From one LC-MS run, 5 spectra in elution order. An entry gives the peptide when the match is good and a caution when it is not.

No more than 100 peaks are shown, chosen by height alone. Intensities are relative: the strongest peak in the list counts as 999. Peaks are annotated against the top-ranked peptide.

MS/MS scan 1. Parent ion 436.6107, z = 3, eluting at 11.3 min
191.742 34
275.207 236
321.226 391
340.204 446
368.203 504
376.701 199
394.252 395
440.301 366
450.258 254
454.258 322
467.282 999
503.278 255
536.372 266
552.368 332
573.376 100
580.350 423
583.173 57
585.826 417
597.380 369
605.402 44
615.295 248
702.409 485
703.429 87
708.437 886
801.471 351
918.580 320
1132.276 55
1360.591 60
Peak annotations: y2 +KK = 275.207; b4 = 368.203; b6 +VI = 580.350; b9 +KPI = 918.580; b8-H2O 2+ = 394.252
Call: GRPGVIKPIDKK (confidence 0.90)

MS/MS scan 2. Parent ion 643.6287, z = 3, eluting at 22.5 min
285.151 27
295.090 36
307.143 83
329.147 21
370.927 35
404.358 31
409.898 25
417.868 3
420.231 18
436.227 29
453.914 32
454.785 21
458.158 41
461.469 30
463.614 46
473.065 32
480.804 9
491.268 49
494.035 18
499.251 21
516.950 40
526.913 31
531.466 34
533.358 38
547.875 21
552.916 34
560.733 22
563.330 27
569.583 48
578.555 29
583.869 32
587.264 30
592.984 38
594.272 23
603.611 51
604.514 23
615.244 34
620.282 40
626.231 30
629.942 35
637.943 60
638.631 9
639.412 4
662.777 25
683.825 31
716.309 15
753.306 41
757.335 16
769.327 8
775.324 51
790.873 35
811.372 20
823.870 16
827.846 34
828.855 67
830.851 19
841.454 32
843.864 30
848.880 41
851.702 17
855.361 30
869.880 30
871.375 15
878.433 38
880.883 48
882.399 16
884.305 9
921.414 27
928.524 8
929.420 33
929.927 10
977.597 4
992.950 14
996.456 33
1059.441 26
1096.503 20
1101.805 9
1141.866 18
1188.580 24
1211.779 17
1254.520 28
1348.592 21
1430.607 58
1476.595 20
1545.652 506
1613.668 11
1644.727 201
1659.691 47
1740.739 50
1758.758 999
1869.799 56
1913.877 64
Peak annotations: y2 +C(+57.02)K = 307.143; y3 +I = 420.231; y4 +A = 491.268; y8 = 1059.441; y9 2+ +K = 594.272; y11 +NE = 1430.607; y12 +D = 1545.652; y13 +V = 1644.727; y14 +N = 1758.758; y15 2+ +V = 929.420; b3 +AVN = 285.151; b5 +VD = 499.251; y14-H2O = 1740.739; y14-NH3 2+ = 871.375; precursor-NH3 3+ = 637.943; int. NVD = 329.147; y15 2+ M+1 = 929.927
Call: AVNVDNEKEM(+15.99)YEAIC(+57.02)K (confidence 0.99)

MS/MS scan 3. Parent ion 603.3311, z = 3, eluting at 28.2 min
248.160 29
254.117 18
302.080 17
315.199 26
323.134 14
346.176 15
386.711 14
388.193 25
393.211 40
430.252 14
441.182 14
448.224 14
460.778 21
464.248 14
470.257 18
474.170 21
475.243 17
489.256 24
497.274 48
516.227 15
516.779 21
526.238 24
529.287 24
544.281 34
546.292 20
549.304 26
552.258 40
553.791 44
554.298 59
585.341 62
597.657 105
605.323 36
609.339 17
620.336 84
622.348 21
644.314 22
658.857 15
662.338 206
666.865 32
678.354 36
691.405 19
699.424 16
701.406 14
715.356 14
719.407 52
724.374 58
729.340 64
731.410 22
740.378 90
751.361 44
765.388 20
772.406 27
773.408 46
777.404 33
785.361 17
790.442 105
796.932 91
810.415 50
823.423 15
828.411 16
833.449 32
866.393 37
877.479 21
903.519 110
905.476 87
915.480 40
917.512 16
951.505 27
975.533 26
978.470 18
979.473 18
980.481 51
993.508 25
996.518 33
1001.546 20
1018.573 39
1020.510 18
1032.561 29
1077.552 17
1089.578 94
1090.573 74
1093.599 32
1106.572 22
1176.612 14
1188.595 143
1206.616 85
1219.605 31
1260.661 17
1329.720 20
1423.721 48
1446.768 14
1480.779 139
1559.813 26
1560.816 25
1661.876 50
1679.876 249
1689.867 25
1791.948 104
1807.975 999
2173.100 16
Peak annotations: y2 +TK = 248.160; y5 +EDL = 605.323; y6 +G = 662.338; y7 +K = 790.442; y8 +I = 903.519; y9 +E = 1032.561; y9 2+ = 516.779; y10 +G = 1089.578; y14 2+ = 740.378; y15 2+ +L = 796.932; y16 +S = 1679.876; b5 = 549.304; b6 +A = 620.336; b7 +V = 719.407; b9 +GE = 905.476; b10 +I = 1018.573; b13 2+ +KGE = 666.865; b14 2+ +D = 724.374; b16 +LT = 1661.876; y6-H2O = 644.314; y7-H2O = 772.406; y7-NH3 = 773.408; y7-H2O 2+ = 386.711; b7-H2O = 701.406; b10-NH3 = 1001.546; b14-H2O 2+ = 715.356; a9 = 877.479; precursor-NH3 3+ = 597.657; precursor = 1807.975; y10 M+1 = 1090.573
Call: KSLGYAVGEIKGEDLTK (confidence 0.50); KSLGYAVGELKGEDLTK (confidence 0.50)
Leucine and isoleucine cannot be told apart here.

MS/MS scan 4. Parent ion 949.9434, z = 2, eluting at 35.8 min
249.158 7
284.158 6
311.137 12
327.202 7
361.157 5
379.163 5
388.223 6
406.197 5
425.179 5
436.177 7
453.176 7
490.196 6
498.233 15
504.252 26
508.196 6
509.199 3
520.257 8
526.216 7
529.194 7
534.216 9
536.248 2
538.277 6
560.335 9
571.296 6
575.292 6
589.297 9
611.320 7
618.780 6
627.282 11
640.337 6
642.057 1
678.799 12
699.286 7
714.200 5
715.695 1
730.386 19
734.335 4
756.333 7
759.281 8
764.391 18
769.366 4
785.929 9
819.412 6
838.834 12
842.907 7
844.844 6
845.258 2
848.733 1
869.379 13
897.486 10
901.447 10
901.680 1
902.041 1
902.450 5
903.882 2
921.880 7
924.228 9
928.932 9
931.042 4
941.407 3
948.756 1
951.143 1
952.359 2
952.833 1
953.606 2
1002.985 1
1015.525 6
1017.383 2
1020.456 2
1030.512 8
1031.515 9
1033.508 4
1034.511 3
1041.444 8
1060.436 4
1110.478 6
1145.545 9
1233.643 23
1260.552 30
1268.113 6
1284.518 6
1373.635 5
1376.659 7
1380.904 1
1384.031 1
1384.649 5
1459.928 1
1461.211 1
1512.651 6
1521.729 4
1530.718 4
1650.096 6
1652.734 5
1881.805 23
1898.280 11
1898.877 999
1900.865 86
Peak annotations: y4 = 504.252; y6 +FI = 764.391; y7 +H = 901.447; y8 +E = 1030.512; y9 +D = 1145.545; y10 +D = 1260.552; y11 +I = 1373.635; b3 +TNY = 379.163; b7 = 869.379; y11-NH3 2+ = 678.799; b3-H2O = 361.157; precursor-NH3 2+ = 941.407; precursor = 1898.877; y7 M+1 = 902.450; y8 M+1 = 1031.515
Call: TNYFIDDEHFINQSR (confidence 0.90)

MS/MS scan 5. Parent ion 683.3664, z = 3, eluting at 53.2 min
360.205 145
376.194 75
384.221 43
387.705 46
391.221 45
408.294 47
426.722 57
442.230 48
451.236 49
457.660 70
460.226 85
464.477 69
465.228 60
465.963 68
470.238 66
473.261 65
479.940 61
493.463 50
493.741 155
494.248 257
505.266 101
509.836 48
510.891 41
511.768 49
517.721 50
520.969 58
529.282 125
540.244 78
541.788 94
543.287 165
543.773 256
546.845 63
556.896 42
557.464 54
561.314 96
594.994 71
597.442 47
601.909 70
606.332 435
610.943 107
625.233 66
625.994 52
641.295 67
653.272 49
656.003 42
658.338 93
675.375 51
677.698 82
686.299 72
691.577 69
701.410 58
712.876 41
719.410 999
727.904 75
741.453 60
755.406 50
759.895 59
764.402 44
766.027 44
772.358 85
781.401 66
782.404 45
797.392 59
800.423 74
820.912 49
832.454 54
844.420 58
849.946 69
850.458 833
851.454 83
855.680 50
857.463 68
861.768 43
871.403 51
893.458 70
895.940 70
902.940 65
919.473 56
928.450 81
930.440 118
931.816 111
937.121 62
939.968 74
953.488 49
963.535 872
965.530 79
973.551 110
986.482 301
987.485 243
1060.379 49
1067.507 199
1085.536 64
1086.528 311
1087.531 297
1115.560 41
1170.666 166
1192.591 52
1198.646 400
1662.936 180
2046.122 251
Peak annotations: y5 = 606.332; y6 +L = 719.410; y6 2+ = 360.205; y7 +M = 850.458; y8 +L = 963.535; b6 = 658.338; b8 +AA = 800.423; b9 2+ +E = 465.228; b10 +G = 986.482; b10 2+ = 493.741; b11 +V = 1085.536; b11 2+ = 543.287; b12 +L = 1198.646; y6-H2O = 701.410; y7-H2O = 832.454; y8-H2O 2+ = 473.261; b14-H2O 2+ = 712.876; b16-NH3 2+ = 820.912; precursor-NH3 3+ = 677.698; y7 M+1 = 851.454; b10 M+1 = 987.485
Call: TLGKEEAAEGVLMLTNMLK (confidence 0.90)

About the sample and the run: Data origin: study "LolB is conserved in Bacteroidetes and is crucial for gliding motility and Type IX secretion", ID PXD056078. Sample organism: Flavobacterium johnsoniae. Proteins were digested with trypsin. Instrument used: timsTOF Pro.